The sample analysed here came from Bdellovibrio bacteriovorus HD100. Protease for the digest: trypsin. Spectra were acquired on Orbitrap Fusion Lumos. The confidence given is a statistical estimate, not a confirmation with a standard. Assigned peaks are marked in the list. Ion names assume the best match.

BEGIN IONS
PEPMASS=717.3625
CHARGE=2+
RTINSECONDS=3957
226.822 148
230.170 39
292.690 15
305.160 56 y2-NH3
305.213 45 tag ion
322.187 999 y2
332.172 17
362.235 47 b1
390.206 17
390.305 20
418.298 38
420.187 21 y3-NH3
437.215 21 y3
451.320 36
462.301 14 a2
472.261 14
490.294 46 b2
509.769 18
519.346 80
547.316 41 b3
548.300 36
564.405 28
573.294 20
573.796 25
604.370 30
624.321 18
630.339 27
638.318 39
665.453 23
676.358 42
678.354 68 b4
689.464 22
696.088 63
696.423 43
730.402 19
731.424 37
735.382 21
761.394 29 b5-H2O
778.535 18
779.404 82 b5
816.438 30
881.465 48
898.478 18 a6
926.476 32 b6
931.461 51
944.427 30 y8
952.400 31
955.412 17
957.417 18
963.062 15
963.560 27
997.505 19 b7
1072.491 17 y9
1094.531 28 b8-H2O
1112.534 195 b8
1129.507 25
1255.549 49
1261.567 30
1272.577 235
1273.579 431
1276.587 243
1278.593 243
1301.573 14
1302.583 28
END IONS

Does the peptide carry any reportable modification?
Yes. The peptide carries the following: a TMTpro tag on the N-terminus.

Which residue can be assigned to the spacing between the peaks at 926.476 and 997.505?
Observed 71.029, residue mass 71.037, matched to alanine (A).

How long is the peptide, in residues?
Residues: 10.

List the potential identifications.
(+304.21)-GQGMTFADFR
Reliability: firm